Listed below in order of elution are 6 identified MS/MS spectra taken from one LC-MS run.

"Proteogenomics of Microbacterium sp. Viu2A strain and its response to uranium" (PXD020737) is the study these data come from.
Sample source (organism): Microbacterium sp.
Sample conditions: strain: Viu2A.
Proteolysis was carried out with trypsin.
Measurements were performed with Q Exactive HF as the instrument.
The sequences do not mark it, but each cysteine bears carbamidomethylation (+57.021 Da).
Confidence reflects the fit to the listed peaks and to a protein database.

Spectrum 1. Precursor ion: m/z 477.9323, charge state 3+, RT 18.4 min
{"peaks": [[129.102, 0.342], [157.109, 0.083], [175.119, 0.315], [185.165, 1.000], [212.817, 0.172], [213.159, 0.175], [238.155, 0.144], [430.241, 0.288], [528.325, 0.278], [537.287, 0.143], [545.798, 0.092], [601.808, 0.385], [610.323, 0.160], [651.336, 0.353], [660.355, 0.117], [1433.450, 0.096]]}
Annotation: 175.119: y1 +R, 430.241: y4 +PSA, 545.798: y9^2+, 610.323: y10^2+ +E, 213.159: b2 +IV, 157.109: y1-H2O, 537.287: y9-NH3^2+, 601.808: y10-NH3^2+, 651.336: y11-NH3^2+, 185.165: a2
Top hit: IVEYANRRPSAR
Match confidence: very likely
Calculated monoisotopic mass: 1430.7742 Da
Error: +0.6 ppm
Intensity explained: 72%
Bond coverage: 4 of 11
Protein match: NADP-specific glutamate dehydrogenase (gdhA, A0ACD4B3I3)
Precursor neutral mass: 1430.775 Da

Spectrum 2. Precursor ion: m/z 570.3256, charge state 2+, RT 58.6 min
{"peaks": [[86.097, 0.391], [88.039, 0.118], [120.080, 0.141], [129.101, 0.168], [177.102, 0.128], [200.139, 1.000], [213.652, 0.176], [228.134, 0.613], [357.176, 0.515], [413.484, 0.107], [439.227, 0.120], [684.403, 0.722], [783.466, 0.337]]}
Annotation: 684.403: y6, 783.466: y7 +V, 228.134: b2 +NL, 357.176: b3 +E, 129.101: y1-H2O, 439.227: b4-NH3, 200.139: a2, 86.097: immonium L/I
Top hit: NLEVPLNNVK
Match confidence: very likely
Calculated monoisotopic mass: 1138.6346 Da
Error: +1.8 ppm
Intensity explained: 85%
Bond coverage: 3 of 9
Precursor neutral mass: 1138.637 Da

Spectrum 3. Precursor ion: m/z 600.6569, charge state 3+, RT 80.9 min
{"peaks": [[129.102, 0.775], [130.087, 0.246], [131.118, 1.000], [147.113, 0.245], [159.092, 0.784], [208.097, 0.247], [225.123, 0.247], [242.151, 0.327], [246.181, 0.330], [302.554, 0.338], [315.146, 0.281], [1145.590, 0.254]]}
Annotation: 147.113: y1 +K, 246.181: y2 +V, 1145.590: y10, 242.151: b2 +LQ, 129.102: y1-H2O, 130.087: y1-NH3, 225.123: b2-NH3, 315.146: int GAW, 159.092: immonium W
Top hit: LQGAWVDEKEIDAVVK
Match confidence: very likely
Calculated monoisotopic mass: 1798.9465 Da
Error: +1.3 ppm
Intensity explained: 69%
Bond coverage: 4 of 15
Precursor neutral mass: 1798.949 Da

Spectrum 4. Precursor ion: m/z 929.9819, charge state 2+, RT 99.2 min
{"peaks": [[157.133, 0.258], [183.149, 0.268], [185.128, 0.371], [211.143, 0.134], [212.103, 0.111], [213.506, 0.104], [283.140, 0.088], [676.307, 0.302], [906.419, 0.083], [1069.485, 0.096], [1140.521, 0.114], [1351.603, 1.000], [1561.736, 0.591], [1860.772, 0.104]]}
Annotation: 906.419: y8, 1069.485: y9 +Y, 1140.521: y10 +A, 1351.603: y12 +PN, 676.307: y12^2+, 1561.736: y14 +PL, 185.128: b2 +AI, 157.133: a2, 183.149: int LP-CO, 211.143: int LP, 212.103: int PN, 283.140: int PNA
Top hit: AILPLPNAYSELSEEGR
Match confidence: very likely
Calculated monoisotopic mass: 1857.9472 Da
Error: +1.1 ppm
Intensity explained: 94%
Bond coverage: 6 of 16
Protein match: Lysine--tRNA ligase (lysS, A0ACD4B866)
Precursor neutral mass: 1857.949 Da

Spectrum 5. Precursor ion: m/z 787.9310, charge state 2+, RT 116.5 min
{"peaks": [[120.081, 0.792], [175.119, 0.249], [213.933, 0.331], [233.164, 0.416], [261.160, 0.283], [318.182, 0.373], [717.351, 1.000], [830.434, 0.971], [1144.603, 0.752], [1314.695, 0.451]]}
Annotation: 175.119: y1 +R, 717.351: y7, 830.434: y8 +I, 1144.603: y11 +SNL, 1314.695: y13 +GL, 261.160: b2 +FL, 318.182: b3 +G, 233.164: a2, 120.081: immonium F
Top hit: FLGLSNLIGGDLAER
Match confidence: very likely
Calculated monoisotopic mass: 1573.8464 Da
Error: +0.7 ppm
Intensity explained: 94%
Bond coverage: 6 of 14
Precursor neutral mass: 1573.847 Da

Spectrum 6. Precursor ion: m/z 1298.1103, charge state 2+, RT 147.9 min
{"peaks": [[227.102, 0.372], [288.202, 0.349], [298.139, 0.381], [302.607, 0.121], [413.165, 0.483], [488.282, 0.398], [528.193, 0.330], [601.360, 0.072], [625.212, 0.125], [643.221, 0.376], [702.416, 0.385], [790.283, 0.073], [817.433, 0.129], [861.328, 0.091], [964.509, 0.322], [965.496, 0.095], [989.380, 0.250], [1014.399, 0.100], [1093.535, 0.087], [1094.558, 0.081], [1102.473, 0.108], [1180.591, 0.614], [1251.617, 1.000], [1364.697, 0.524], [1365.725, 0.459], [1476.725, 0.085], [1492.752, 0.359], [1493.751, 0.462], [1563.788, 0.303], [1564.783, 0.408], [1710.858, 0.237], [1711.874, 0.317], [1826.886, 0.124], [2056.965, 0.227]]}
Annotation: 288.202: y2 +LR, 488.282: y4 +AE, 601.360: y5 +I, 702.416: y6 +T, 817.433: y7 +D, 964.509: y8 +F, 1093.535: y9 +E, 1180.591: y10 +S, 1251.617: y11 +A, 1364.697: y12 +I, 1492.752: y13 +Q, 1563.788: y14 +A, 1710.858: y15 +F, 1014.399: b9-H2O, 227.102: int PE, 298.139: int PEA, 413.165: int PEAD, 528.193: int PEADD, 643.221: int PEADDD, 1493.751: y13 13C, 1564.783: y14 13C, 1711.874: y15 13C
Top hit: ELPEADDDFAQIASEFDTIAELR
Match confidence: near certain
Calculated monoisotopic mass: 2594.2024 Da
Error: +1.4 ppm
Intensity explained: 81%
Bond coverage: 13 of 22
Protein match: Trigger factor (tig, A0AAD3X5Z6)
Precursor neutral mass: 2594.206 Da